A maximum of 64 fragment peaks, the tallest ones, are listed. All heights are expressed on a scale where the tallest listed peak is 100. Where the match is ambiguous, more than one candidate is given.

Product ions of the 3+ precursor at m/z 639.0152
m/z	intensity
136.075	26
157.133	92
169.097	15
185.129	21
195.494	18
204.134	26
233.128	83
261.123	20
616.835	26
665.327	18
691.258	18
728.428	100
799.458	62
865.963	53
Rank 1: ALPYWEDKIAPALKDGK, highly likely, 90%
Modified residues: none
Matched intensity: 86%
Bonds covered: 4 of 16
Protein: 2,3-bisphosphoglycerate-dependent phosphoglycerate mutase (gpmA, P59161)
Position in protein: 159-175
Protein's organism: Streptococcus mutans
Neutral mass: 1914.024 Da
Residues the ladder does not order: A1-L2, P3-I9, P11-D15, G16-K17
Peak assignments:
m/z 136.075: imm. Y
m/z 157.133: a2
m/z 169.097: int. AP
m/z 185.129: b2
m/z 204.134: y2
m/z 233.128: int. PY-CO
m/z 261.123: int. PY
m/z 728.428: y7
m/z 799.458: y8
m/z 865.963: y15²⁺

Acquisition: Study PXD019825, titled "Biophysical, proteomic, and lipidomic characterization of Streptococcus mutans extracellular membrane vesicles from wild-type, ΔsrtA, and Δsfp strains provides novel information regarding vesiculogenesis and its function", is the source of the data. Species of origin: Streptococcus mutans serotype C. Sample details: material: cytoplasmic membrane; medium: Terleckyj defined medium; genotype: sfp deletion. The protease here was trypsin. Instrument for these spectra: Q Exactive HF.